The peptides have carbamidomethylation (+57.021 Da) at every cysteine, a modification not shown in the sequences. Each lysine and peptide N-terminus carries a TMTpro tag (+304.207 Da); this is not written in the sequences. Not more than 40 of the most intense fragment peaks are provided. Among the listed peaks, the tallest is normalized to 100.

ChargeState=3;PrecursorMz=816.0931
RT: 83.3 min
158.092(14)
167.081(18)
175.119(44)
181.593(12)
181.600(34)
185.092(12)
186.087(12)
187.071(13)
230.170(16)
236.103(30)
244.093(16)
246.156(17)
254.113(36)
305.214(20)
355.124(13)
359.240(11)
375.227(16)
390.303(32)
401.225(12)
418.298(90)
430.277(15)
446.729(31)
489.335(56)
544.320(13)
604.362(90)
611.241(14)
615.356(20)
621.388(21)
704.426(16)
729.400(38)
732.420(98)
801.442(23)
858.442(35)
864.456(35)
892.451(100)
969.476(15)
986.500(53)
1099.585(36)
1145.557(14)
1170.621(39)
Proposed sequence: IADQCPSSLAIQENANALAR - very high
Explained intensity: 79%
From protein: Fructose-bisphosphate aldolase B (Aldob, Q91Y97)
Residues: 154-173
Species: Mus musculus
Measured neutral mass: 2445.257 Da
Residues whose order the peaks leave open: P6-L9
Labelled peaks: 892.451 = b5, 732.420 = b4, 418.298 = b1, 604.362 = b3, 489.335 = b2, 986.500 = y9, 175.119 = y1, 1170.621 = y11, 729.400 = y7, 1099.585 = y10, 858.442 = y8, 864.456 = a5, 390.303 = a1, 305.214 = tag ion, 615.356 = y6, 167.081 = PS-H2O internal, 246.156 = y2, 244.093 = DQ internal, 704.426 = a4, 969.476 = y9-NH3, 430.277 = y4, 1145.557 = b8-H2O, 158.092 = y1-NH3, 187.071 = AD internal, 544.320 = y5, 186.087 = NA internal, 185.092 = PS internal, 359.240 = y3

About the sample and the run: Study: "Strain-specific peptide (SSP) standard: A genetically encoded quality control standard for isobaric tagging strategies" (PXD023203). Taxon: Mus musculus. Sample details: material: liver; mixed channels: liver from 8 mouse strains (129S1/SvImJ, A/J, C57BL/6J, CAST/EiJ, NOD/ShiLtJ, NZO/HlLtJ, PWK/PhJ, WSB/EiJ). The digestion used trypsin. Which instrument and fragmentation? Orbitrap Eclipse and HCD.